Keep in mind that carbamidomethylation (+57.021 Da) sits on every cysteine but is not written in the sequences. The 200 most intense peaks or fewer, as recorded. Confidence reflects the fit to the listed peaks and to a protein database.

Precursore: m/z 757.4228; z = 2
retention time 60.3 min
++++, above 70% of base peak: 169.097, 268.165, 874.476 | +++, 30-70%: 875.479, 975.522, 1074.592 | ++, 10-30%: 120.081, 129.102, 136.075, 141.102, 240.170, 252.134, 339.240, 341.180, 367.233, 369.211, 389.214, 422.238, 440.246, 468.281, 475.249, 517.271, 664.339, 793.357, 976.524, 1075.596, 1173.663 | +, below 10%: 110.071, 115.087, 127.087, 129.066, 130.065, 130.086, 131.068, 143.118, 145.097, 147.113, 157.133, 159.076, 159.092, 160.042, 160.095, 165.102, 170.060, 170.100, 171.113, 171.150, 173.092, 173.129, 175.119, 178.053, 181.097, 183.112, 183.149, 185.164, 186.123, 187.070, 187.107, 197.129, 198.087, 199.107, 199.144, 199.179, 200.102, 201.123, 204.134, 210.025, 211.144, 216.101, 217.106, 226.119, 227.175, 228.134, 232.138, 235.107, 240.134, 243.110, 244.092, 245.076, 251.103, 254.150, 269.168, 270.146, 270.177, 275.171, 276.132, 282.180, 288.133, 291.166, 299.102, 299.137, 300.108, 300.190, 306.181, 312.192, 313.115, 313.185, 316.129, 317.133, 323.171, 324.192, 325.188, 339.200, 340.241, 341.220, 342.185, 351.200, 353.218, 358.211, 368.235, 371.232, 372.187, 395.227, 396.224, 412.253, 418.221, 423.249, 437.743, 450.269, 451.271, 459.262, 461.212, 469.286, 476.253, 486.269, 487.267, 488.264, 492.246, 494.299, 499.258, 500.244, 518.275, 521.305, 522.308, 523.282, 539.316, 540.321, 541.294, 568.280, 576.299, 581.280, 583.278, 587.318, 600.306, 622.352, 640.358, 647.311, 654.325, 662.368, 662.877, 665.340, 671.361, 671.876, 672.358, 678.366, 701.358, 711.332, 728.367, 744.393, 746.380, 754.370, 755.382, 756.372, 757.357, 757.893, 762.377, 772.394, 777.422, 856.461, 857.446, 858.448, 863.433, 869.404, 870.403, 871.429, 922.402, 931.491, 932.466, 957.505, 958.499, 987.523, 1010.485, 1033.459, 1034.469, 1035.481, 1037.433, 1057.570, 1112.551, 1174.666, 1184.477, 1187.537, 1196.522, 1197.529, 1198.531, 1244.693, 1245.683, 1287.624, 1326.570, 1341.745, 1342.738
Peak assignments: 120.081 [Imm-F], 129.066 [int. AG], 129.102 [y1-H2O], 130.086 [y1-NH3], 141.102 [int. PA-CO], 143.118 [int. AV-CO], 145.097 [a2], 147.113 [y1], 169.097 [int. PA], 170.100 [int. PA+i], 171.113 [int. AV], 171.150 [int. VV-CO], 173.092 [b2], 173.129 [int. VT-CO], 181.097 [int. TP-H2O], 183.112 [int. VT-H2O], 183.149 [int. PI-CO], 186.123 [y2-H2O], 187.107 [y2-NH3], 199.107 [int. TP], 199.144 [int. VV], 201.123 [int. VT], 204.134 [y2], 211.144 [int. PI], 243.110 [int. QN], 252.134 [b3-H2O], 268.165 [int. PAV], 269.168 [int. PAV+i], 270.146 [b3], 275.171 [y3], 276.132 [int. FQ], 282.180 [int. VVT-H2O], 300.190 [int. VVT], 312.192 [int. TPI], 313.185 [a4], 323.171 [b4-H2O], 341.180 [b4], 342.185 [b4+i], 358.211 [int. PIF], 367.233 [int. PAVV], 368.235 [int. PAVV+i], 369.211 [int. TPAV], 372.187 [y4-NH3], 389.214 [y4], 412.253 [a5], 422.238 [b5-H2O], 437.743 [y8(2+)], 440.246 [b5], 459.262 [int. TPIF], 461.212 [int. FQNA], 468.281 [int. PAVVT], 469.286 [int. PAVVT+i], 486.269 [int. PIFQ], 488.264 [y9(2+)], 500.244 [y5-NH3], 517.271 [y5], 518.275 [y5+i], 521.305 [b6-H2O], 522.308 [b6-H2O+i], 539.316 [b6], 540.321 [b6+i], 622.352 [b7-H2O], 640.358 [b7], 647.311 [y6-NH3], 662.368 [y13-H2O(2+)], 664.339 [y6], 665.340 [y6+i], 777.422 [y7], 857.446 [y8-NH3], 858.448 [y8-NH3+i], 874.476 [y8], 875.479 [y8+i], 957.505 [y9-H2O], 958.499 [y9-NH3], 975.522 [y9], 976.524 [y9+i], 1057.570 [y10-NH3], 1074.592 [y10], 1075.596 [y10+i], 1173.663 [y11], 1174.666 [y11+i], 1244.693 [y12], 1341.745 [y13], 1342.738 [y13+i]
Putative peptide: ATPAVVTPIFQNAGK, very high, 99%
Modified residues: none; Molecular formula: C69H112N18O20; Error: +0.7 ppm; Bond coverage: 13 of 14; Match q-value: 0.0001; Order not shown by the fragments: A1-T2

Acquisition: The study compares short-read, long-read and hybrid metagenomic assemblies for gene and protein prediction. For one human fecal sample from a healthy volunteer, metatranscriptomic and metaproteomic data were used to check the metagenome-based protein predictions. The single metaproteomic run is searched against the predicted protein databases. Experimental condition: organism: human gut metagenome; material: feces; clinical group: healthy; extract: protein fraction from sequential DNA/RNA/protein extraction, in-gel tryptic digest. The protein sample was treated with trypsin for digestion. Tandem mass spectra were obtained on Q Exactive HF.